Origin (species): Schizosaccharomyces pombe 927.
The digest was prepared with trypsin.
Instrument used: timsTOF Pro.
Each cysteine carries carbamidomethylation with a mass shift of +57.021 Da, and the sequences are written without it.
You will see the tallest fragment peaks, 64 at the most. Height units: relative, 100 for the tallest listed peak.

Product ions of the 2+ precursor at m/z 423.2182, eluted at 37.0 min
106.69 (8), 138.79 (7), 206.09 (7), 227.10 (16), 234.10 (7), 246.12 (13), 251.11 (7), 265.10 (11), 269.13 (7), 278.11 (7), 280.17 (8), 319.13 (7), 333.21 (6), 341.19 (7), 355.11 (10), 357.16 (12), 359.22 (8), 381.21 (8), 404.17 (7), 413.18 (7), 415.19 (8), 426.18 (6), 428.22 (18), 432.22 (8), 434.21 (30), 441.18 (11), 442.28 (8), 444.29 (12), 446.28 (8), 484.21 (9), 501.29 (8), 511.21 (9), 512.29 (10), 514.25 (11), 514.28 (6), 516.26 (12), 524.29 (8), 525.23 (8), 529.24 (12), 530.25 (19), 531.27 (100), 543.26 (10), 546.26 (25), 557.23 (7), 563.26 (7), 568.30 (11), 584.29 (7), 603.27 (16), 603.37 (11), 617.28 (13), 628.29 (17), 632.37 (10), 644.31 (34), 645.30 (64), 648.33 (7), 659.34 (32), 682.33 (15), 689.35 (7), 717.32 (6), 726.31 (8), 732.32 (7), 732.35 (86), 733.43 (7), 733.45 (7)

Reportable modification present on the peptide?
None to report.

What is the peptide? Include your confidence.
LSNPMQR
Confidence: 99%

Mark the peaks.
434.21 = y3, 514.25 = y4-NH3, 531.27 = y4, 543.26 = b5, 628.29 = y5-NH3, 645.30 = y5, 732.35 = y6